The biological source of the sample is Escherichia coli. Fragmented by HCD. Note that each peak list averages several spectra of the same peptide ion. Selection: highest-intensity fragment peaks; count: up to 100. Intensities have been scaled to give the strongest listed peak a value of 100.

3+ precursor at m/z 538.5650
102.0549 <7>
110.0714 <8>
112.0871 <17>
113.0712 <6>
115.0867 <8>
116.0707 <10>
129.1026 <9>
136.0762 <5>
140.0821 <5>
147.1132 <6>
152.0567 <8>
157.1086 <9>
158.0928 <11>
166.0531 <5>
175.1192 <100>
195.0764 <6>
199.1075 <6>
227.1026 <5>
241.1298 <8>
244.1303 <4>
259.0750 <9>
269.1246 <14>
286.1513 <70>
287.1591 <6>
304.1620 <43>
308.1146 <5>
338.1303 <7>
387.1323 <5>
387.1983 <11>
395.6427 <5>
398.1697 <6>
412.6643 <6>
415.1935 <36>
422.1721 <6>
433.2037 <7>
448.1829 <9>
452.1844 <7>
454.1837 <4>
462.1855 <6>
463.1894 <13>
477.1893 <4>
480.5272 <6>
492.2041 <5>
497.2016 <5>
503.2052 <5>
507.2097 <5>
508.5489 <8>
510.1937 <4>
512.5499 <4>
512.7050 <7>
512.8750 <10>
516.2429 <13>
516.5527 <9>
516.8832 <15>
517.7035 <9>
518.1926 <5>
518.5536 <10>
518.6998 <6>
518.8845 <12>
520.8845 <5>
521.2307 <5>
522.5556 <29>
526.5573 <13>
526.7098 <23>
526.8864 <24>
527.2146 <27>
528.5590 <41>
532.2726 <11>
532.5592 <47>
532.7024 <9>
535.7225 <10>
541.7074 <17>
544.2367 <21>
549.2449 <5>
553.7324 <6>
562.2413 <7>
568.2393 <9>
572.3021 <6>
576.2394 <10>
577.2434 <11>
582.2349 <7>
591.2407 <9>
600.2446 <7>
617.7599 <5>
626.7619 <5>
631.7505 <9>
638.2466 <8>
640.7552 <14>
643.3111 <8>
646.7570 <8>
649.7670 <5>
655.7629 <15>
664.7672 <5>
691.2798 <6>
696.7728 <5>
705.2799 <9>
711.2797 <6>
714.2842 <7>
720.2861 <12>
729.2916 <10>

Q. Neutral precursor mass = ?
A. That works out to 1612.673 Da: (m/z − 1.00728) × 3.

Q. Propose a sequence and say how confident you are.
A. REEESAAAAEVEER plus a potassium ion in place of a proton (+37.956 Da), site not determined 99%

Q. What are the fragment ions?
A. 175.1192 y1, 304.1620 y2, 433.2037 y3, 532.2726 y4, 492.2041 y9^2+, 535.7225 y10^2+, 600.2446 y11^2+, 664.7672 y12^2+, 729.2916 y13^2+, 286.1513 b2, 415.1935 b3, 544.2367 b4, 541.7074 b10^2+, 591.2407 b11^2+, 655.7629 b12^2+, 720.2861 b13^2+, 157.1086 y1-H2O, 158.0928 y1-NH3, 412.6643 y7-NH3^2+, 448.1829 y8-NH3^2+, 526.7098 y10-H2O^2+, 269.1246 b2-NH3, 398.1697 b3-NH3, 527.2146 b4-NH3, 532.7024 b10-H2O^2+, 582.2349 b11-H2O^2+, 646.7570 b12-H2O^2+, 711.2797 b13-H2O^2+, 387.1983 a3, 516.2429 a4, 532.5592 prec-H2O^3+, 102.0549 E immonium, 112.0871 R-NH3 immonium, 287.1591 b2 iso1